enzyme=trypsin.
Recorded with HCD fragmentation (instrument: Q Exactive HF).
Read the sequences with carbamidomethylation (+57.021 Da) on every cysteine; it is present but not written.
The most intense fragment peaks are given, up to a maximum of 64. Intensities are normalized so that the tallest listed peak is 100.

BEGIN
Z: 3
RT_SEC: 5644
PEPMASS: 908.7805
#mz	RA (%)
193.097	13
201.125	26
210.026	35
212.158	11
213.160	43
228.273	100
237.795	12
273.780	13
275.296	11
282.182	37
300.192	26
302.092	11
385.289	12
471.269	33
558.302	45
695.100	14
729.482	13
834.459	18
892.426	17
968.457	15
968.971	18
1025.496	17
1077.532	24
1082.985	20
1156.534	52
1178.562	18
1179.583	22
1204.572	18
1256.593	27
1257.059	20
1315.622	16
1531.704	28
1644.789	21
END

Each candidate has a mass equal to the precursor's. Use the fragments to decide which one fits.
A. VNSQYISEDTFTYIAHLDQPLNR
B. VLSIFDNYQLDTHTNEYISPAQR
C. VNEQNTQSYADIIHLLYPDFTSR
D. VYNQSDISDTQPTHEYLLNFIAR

B
The counts of b and y ions that match are 0 for A, 15 for B, 0 for C and 0 for D.

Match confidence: confident, 99%
Explained peaks:
| m/z | ion |
|---|---|
| 471.27 | y4 |
| 558.30 | y5 |
| 834.46 | y7 |
| 1077.53 | y9 |
| 1178.56 | y10 |
| 1315.62 | y11 |
| 1531.70 | y13 |
| 1644.79 | y14 |
| 968.46 | y16++ |
| 1025.50 | y17++ |
| 1082.99 | y18++ |
| 1156.53 | y19++ |
| 1256.59 | y21++ |
| 213.16 | b2 |
| 300.19 | b3 |
| 1204.57 | y20-NH3++ |
| 282.18 | b3-H2O |
| 201.13 | internal-LS |